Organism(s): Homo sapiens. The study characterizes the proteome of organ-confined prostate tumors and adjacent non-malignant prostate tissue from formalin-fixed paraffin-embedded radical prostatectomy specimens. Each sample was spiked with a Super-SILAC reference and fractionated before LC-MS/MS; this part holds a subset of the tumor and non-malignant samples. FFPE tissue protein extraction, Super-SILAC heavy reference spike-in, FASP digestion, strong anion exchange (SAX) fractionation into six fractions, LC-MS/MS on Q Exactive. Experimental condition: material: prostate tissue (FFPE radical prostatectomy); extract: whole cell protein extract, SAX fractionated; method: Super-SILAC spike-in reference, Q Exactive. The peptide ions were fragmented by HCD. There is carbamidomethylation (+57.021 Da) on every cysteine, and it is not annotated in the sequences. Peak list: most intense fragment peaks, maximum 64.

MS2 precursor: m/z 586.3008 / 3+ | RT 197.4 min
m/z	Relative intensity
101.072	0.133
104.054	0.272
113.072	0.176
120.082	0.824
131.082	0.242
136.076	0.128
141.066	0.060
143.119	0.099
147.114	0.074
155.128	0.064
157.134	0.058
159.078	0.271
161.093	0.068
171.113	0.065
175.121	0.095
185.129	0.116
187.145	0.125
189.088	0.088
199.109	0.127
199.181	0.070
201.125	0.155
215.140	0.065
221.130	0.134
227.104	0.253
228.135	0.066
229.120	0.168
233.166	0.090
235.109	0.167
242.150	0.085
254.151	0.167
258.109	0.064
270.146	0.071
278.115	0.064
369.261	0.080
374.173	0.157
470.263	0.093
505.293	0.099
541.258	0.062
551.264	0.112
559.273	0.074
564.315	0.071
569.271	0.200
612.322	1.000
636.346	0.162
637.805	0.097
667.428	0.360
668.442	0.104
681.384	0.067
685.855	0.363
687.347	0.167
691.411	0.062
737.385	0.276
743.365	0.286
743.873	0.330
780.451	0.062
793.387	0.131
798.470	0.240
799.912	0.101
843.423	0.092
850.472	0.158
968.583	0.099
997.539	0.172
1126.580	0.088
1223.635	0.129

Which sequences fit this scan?
GTIDFPEFLTMMARK (99%)

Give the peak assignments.
104.05 immonium M, 120.08 immonium F, 131.08 a2, 141.07 b2-H2O, 147.11 y1, 159.08 b2, 187.15 internal-TI-CO, 199.11 internal-PE-CO, 201.13 internal-ID-CO, 215.14 internal-TI, 227.10 internal-PE, 229.12 internal-ID, 254.15 b3-H2O, 374.17 internal-FPE, 505.29 y4, 612.32 y10++, 685.86 y11++, 737.39 y6, 743.37 y12++, 743.87 y12++ isotope, 799.91 y13++, 850.47 y7, 997.54 y8, 1126.58 y9, 1223.64 y10

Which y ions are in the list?
y1, y4, y6, y7, y8, y9, y10, y11, y12 and y13.

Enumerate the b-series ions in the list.
b2.